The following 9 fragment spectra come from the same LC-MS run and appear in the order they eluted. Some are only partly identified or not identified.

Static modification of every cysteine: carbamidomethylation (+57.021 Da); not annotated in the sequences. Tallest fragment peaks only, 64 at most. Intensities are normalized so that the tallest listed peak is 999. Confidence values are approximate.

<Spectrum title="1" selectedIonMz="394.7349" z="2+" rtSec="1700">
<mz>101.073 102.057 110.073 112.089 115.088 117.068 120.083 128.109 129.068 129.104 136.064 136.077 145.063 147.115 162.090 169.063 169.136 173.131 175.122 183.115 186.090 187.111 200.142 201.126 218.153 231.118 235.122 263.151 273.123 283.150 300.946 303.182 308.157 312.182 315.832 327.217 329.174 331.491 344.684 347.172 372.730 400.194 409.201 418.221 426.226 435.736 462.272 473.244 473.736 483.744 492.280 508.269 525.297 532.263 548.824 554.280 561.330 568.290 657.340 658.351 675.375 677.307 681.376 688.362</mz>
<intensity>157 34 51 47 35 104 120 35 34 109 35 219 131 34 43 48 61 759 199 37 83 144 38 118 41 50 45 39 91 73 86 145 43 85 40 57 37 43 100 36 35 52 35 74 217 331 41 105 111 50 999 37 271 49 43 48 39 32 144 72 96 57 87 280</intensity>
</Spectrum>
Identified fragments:
- y1, 147.115
- a2, 200.142
- y2-NH3, 201.126
- y2, 218.153
- b5-NH3, 554.280
- y5, 561.330
- y6-NH3, 658.351
- y6, 675.375
Proposed peptides:
1. LNETIAK 0.90
Chemical formula: C34H61N9O12
Share of listed intensity explained: 7%
Bonds covered: 4 of 6
Measured neutral mass: 787.455 Da

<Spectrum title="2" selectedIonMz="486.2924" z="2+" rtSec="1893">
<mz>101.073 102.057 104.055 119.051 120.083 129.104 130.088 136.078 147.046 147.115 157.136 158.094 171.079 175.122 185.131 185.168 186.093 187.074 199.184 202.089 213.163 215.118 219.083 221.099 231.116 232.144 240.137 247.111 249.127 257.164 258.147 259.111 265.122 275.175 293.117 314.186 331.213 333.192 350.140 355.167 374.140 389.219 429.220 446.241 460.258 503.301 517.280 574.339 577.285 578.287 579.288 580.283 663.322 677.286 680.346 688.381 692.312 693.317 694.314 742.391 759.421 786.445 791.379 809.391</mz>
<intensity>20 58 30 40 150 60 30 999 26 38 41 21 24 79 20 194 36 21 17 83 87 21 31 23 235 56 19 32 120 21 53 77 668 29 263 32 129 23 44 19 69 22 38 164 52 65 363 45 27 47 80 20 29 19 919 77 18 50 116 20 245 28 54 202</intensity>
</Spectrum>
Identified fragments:
- y1-NH3, 158.094
- y1, 175.122
- a2, 185.168
- b2, 213.163
- y3, 333.192
- y5, 503.301
- y6, 574.339
- y7, 688.381
- y8-NH3, 742.391
- y8, 759.421
Proposed peptides:
1. VIANAGIASR 0.90
Chemical formula: C41H74N14O13
Share of listed intensity explained: 13%
Bonds covered: 6 of 9
Measured neutral mass: 970.570 Da
Likely interfering peptide: YEYGEVGR (2+), giving y2 232.144, b2 293.117, y3 331.213, y4 460.258, y5 517.280, y6 680.346, y7 809.391

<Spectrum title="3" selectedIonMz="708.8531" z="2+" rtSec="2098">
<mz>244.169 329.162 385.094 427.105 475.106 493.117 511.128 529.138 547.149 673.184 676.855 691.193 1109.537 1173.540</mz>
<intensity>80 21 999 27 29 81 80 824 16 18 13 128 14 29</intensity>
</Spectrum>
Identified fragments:
- y2, 244.169
- b3, 329.162
- b11, 1173.540
Proposed peptides:
1. RGDPLM(+15.99)DGSIDPK 0.60
2. something else 0.40
Measured neutral mass: 1415.692 Da

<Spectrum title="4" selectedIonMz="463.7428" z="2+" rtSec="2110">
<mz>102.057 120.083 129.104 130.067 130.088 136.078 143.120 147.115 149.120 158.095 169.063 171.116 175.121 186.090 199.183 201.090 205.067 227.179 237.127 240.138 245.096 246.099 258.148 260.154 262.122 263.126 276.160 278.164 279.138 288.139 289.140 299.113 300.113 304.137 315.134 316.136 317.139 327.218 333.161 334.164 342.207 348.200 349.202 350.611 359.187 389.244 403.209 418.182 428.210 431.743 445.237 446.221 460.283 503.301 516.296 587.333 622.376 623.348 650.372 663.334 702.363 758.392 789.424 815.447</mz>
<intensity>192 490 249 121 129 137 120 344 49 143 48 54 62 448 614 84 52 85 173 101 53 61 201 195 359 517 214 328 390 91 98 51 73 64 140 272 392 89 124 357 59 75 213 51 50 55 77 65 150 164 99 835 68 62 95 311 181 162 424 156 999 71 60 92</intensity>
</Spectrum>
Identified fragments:
- imm E, 102.057
- y1-H2O, 129.104
- y1-NH3, 130.088
- imm Y, 136.078
- y1, 147.115
- b2, 205.067
- b3-CH4SO, 240.138
- y2-H2O, 258.148
- y2, 276.160
- b3, 304.137
- y3, 389.244
- precursor-CH4SO^2, 431.743
- y4, 460.283
- y5, 623.348
Proposed peptides:
1. M(+15.99)GVYALEK 0.90
Chemical formula: C41H67N9O13S
Share of listed intensity explained: 17%
Bonds covered: 6 of 7
Measured neutral mass: 925.471 Da

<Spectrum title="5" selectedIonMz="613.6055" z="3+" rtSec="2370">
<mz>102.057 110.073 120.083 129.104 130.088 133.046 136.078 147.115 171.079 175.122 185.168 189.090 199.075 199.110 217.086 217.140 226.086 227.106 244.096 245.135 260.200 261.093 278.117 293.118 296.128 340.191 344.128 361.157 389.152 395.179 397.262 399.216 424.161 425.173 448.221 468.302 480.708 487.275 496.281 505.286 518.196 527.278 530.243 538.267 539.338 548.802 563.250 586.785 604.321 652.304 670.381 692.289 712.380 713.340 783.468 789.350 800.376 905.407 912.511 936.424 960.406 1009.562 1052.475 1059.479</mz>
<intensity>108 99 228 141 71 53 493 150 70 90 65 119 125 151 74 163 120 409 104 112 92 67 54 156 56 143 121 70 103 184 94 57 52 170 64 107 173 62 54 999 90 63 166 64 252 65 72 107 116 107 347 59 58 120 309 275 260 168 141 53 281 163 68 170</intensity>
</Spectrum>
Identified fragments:
- a1, 102.057
- imm H, 110.073
- imm C(cam), 133.046
- imm Y, 136.078
- y1, 175.122
- b2-H2O, 226.086
- b2, 244.096
- b3-H2O, 389.152
- y3, 399.216
- internal YEM, 424.161
- y8^2, 480.708
- b4-H2O, 518.196
- y4, 527.278
- y9^2, 530.243
- y10^2, 586.785
- y11^2, 652.304
- y6, 713.340
- y13-H2O^2, 789.350
- y7, 800.376
- y8, 960.406
- y9, 1059.479
Proposed peptides:
1. ENYEMIVCSGEQSHR 0.99
Chemical formula: C74H115N23O28S2
Share of listed intensity explained: 33%
Bonds covered: 10 of 14
Measured neutral mass: 1837.795 Da

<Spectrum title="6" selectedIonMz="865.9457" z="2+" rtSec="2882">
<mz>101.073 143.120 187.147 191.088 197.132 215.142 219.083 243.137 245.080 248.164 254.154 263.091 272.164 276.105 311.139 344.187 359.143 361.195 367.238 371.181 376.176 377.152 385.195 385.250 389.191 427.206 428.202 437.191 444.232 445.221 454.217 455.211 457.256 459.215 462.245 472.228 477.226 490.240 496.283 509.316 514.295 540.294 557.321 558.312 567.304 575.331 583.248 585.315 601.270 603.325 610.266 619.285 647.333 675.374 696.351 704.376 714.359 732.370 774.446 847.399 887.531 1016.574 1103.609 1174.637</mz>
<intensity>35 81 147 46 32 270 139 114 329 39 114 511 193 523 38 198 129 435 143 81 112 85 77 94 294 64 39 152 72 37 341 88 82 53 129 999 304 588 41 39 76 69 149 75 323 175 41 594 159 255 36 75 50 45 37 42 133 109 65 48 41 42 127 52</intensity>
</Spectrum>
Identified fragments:
- imm Q, 101.073
- y2, 248.164
- b3-H2O, 311.139
- b6-H2O, 610.266
- y6, 675.374
- y7, 774.446
- y8, 887.531
- y9, 1016.574
- y10, 1103.609
- y11, 1174.637
Proposed peptides:
1. EAQNNASEIVNEALTK 0.90
Chemical formula: C71H119N21O29
Share of listed intensity explained: 5%
Bonds covered: 7 of 15
Measured neutral mass: 1729.877 Da

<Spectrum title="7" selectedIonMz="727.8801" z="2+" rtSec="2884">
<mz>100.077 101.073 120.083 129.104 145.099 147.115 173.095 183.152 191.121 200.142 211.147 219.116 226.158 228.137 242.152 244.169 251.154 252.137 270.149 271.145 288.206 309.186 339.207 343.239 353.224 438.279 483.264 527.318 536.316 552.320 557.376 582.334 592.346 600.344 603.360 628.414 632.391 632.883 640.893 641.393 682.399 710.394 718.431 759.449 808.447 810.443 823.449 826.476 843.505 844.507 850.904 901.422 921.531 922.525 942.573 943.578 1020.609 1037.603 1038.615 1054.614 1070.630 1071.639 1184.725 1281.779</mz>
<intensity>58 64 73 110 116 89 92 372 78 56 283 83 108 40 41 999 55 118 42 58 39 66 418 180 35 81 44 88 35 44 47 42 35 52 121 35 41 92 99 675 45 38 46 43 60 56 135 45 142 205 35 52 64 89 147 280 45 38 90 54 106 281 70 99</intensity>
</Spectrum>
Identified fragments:
- imm F, 120.083
- y1-H2O, 129.104
- y1, 147.115
- a2, 191.121
- b2, 219.116
- y5, 603.360
- y7-CH4SO, 759.449
- y7, 823.449
- y8, 922.525
Proposed peptides:
1. AFANEVGYPIM(+15.99)VK 0.90
Chemical formula: C67H103N15O19S
Share of listed intensity explained: 11%
Bonds covered: 5 of 12
Measured neutral mass: 1453.746 Da
Likely interfering peptide: ATPLQVNTATIVPK (2+), giving b2 173.095, y2 244.169, b3 270.149, y3 343.239, y5 557.376, y6 628.414, y8 843.505, y9 942.573, y10 1070.630

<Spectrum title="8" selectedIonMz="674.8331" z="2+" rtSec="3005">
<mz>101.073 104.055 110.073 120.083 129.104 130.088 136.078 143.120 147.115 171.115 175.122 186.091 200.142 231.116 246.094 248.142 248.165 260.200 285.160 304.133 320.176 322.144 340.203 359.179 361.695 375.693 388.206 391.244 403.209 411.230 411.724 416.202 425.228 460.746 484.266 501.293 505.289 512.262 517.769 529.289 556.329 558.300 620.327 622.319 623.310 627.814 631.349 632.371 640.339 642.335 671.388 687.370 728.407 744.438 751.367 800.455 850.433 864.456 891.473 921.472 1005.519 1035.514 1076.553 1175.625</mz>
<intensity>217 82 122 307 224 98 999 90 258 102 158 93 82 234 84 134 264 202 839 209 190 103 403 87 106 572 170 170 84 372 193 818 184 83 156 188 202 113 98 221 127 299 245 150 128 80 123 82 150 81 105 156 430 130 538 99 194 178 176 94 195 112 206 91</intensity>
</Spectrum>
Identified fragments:
- imm M, 104.055
- imm Y, 136.078
- y1, 175.122
- b3-H2O, 304.133
- b3, 322.144
- y6-CH4SO, 556.329
- y6, 620.327
- y7-CH4SO, 687.370
- y7, 751.367
- y8-CH4SO, 800.455
- y8, 864.456
Proposed peptides:
1. ASYYLMGAM(+15.99)LGR 0.90
Chemical formula: C59H93N15O17S2
Share of listed intensity explained: 21%
Bonds covered: 5 of 11
Measured neutral mass: 1347.652 Da

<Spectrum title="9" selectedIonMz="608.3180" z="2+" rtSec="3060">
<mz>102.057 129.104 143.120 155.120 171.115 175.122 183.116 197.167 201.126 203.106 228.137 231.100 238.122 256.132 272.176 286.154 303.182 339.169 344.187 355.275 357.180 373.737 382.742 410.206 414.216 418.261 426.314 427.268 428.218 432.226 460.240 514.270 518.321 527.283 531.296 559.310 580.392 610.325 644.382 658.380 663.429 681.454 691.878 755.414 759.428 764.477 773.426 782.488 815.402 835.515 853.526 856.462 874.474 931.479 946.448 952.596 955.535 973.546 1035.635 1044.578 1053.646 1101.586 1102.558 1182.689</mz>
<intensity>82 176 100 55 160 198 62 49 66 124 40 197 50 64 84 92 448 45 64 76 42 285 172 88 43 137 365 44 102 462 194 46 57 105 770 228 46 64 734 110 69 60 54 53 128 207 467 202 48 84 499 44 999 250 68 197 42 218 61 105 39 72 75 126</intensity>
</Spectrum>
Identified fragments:
- a2, 143.120
- b2, 171.115
- y6, 815.402
- y7, 946.448
Proposed peptides:
1. IGVMDYYNLK 0.90
Chemical formula: C56H86N12O16S
Share of listed intensity explained: 4%
Bonds covered: 3 of 9
Measured neutral mass: 1214.621 Da

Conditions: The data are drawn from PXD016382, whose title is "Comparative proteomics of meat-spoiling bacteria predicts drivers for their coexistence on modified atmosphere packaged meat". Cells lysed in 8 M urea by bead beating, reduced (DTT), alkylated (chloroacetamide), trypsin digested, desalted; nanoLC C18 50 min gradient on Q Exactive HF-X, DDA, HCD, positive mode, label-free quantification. Proteolytic enzyme: trypsin. Note that the data were acquired on Q Exactive HF-X with HCD fragmentation.